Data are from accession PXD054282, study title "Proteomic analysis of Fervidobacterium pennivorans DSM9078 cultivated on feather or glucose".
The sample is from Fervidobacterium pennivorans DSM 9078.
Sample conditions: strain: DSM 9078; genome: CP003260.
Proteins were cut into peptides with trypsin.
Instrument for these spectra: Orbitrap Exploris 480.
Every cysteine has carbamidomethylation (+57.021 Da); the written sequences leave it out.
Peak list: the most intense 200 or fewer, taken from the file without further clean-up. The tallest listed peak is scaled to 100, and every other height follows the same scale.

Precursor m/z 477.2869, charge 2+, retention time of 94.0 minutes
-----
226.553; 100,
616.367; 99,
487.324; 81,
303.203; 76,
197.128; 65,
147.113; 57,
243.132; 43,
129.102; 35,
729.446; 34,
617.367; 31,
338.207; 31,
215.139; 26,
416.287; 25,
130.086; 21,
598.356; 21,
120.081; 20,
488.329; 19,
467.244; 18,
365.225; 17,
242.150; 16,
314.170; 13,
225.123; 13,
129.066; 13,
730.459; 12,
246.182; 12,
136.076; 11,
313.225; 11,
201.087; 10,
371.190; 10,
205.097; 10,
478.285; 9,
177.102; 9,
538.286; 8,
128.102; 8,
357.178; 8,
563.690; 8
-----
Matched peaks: 147.113 = y1+, 246.182 = y2+, 303.203 = y3+, 416.287 = y4+, 487.324 = y5+, 616.367 = y6+, 729.446 = y7+, 365.225 = y7++, 225.123 = b2+, 338.207 = b3+, 538.286 = b5+, 129.102 = y1-H2O+, 130.086 = y1-NH3+, 598.356 = y6-H2O+, 197.128 = a2+, 201.087 = int. EA, 215.139 = int. LE-CO, 242.150 = int. AIG, 243.132 = int. LE, 314.170 = int. LEA, 371.190 = int. EAIG, 488.329 = y5+ isotope, 617.367 = y6+ isotope
Top hit: [Gln->pyro-Glu]-QILEAIGVK (50%); else [Gln->pyro-Glu]-QLLEAIGVK (50%)
Neutral mass: 952.559 Da